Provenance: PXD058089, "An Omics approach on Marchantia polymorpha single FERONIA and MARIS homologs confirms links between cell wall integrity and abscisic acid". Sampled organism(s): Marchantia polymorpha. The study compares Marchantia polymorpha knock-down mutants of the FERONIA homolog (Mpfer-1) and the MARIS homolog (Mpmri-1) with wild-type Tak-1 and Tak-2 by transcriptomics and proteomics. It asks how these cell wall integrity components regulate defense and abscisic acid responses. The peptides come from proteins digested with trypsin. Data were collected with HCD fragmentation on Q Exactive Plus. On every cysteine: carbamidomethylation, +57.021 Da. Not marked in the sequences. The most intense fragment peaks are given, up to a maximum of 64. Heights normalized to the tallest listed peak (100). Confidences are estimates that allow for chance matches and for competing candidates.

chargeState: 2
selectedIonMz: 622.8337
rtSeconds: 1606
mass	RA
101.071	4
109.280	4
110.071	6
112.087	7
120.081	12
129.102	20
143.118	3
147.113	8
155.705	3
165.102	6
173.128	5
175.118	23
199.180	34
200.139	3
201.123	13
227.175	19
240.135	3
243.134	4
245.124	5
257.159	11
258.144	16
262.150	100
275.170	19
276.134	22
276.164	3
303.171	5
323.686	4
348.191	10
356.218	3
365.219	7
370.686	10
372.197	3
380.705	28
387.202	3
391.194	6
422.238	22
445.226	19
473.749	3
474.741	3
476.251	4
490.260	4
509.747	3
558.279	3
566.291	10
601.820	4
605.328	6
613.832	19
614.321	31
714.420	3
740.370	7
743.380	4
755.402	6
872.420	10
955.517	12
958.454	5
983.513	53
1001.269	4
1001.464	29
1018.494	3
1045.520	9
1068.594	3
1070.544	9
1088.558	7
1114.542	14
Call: ILEENRVESR (secure, 99%)
Modifications: none
Elemental formula: C51H89N17O19
Error: +0.6 ppm
Explained intensity: 62%
Cleavages seen: 9 of 9
Precursor neutral mass: 1243.653 Da
Assigned peaks:
262.15	y2
983.51	b8
199.18	a2
614.32	prec-NH3++
1001.46	y8-NH3
380.71	y6++
175.12	y1
445.23	y7++
227.18	b2
613.83	prec-H2O++
1114.54	y9-NH3
955.52	a8
872.42	y7-NH3
566.29	y9++
1070.54	b9
112.09	immonium R-NH3
755.40	b6
391.19	y3
245.12	y2-NH3
323.69	y5++
490.26	y4
743.38	y6-NH3
243.13	internal-LE
1018.49	y8
509.75	y8++
372.20	y6-NH3++
356.22	b3